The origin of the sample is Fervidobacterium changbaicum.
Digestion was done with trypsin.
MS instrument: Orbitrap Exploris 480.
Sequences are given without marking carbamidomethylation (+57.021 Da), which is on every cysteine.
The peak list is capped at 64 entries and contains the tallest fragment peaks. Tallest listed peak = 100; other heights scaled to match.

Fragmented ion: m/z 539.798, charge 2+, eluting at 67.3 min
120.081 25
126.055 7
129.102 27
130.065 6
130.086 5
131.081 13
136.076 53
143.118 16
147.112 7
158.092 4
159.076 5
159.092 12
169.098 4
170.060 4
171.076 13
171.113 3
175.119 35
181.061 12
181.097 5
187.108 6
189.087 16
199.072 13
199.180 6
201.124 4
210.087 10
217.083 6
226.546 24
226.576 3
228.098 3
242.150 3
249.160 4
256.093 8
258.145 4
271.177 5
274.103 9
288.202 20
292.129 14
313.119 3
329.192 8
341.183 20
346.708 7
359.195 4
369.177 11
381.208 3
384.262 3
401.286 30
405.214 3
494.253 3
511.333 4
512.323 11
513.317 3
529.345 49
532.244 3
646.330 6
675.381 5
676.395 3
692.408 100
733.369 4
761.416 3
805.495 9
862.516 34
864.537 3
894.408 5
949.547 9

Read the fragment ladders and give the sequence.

With m/z 539.798 and charge 2+, the precursor has a neutral mass of 1077.581 Da.

y-ion series, C-terminus onward, starting at 19.018 (water plus a proton):
y1 175.119: +156.101 = R
y2 288.202: +113.083 = L/I
y3 401.286: +113.084 = L/I
y4 529.345: +128.059 = Q
y5 692.408: +163.063 = Y
y6 805.495: +113.087 = L/I
y7 862.516: +57.021 = G
y8 949.547: +87.031 = S
Last y -> MH+ (whole peptide): 129.04 = E

b series, reading in from the N-terminus, initial value a proton (1.007):
b2 217.083: +216.076 = a gap that may be D + T, or E + S (this step gives no order)
b3 274.103: +57.020 = G

Match: ESGLYQILR, calculated mass 1077.582 Da. Telling L from I takes more than these masses.

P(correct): 99%
Interpreted peaks:
y5	692.41
immonium Y	136.08
y4	529.35
y1	175.12
y7	862.52
y3	401.29
y2	288.20
a2	189.09
int(GL-CO)	143.12
int(YQ)	292.13
b2-H2O	199.07
y4-NH3	512.32
b4-H2O	369.18
y6	805.50
y8	949.55
b3	274.10
b3-H2O	256.09
y5^2	346.71
b2	217.08
y2-NH3	271.18
y5-NH3	675.38
y1-NH3	158.09
y4-H2O	511.33
int(SGL)	258.15
int(GL)	171.11
y3-NH3	384.26
int(LYQ)	405.21
b5-H2O	532.24
int(QI)	242.15